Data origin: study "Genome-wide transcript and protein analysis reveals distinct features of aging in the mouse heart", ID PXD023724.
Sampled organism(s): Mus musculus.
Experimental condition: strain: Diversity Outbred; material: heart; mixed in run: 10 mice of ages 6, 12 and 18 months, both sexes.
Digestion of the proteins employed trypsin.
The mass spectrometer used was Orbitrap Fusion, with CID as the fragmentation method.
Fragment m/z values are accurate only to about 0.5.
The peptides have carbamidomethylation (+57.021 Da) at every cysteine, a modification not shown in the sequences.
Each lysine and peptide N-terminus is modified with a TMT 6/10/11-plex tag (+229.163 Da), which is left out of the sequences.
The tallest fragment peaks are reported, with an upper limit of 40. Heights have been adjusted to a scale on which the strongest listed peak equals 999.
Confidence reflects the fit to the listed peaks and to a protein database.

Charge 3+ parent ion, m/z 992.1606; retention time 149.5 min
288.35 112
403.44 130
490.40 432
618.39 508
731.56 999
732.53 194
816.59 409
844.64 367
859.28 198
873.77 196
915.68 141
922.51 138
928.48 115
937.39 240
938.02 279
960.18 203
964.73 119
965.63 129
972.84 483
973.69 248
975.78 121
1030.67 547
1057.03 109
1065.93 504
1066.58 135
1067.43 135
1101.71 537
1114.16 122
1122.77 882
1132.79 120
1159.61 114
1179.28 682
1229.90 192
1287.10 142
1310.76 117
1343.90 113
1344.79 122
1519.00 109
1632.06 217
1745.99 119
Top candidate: LQMEAGLCEEQLNQADALLQSDIR
Chance of being right: 99%
Modified residues: only the fixed ones; Theoretical neutral mass: 2973.4739 Da; Precursor mass error: -4.7 ppm; Share of listed intensity explained: 76%; Protein: Plectin (Plec, Q9QXS1); Position in protein: 549-572; Organism: Mus musculus; Order not fixed by the main ion series: L1-C8, E9-Q11, I23-R24
Fragment ions: 288.35 (y2) | 403.44 (y3) | 490.40 (y4) | 618.39 (y5) | 731.56 (y6 or b4) | 816.59 (b12 2+) | 844.64 (y7) | 873.77 (b13 2+) | 915.68 (y8) | 937.39 (b14 2+) | 972.84 (b15 2+ or b7) | 1030.67 (y9) | 1065.93 (b17 2+) | 1101.71 (y10) | 1122.77 (y20 2+ or b18 2+) | 1132.79 (b8) | 1179.28 (b19 2+) | 1229.90 (y11) | 1287.10 (b21 2+) | 1343.90 (y12) | 1519.00 (b11) | 1632.06 (b12) | 1745.99 (b13)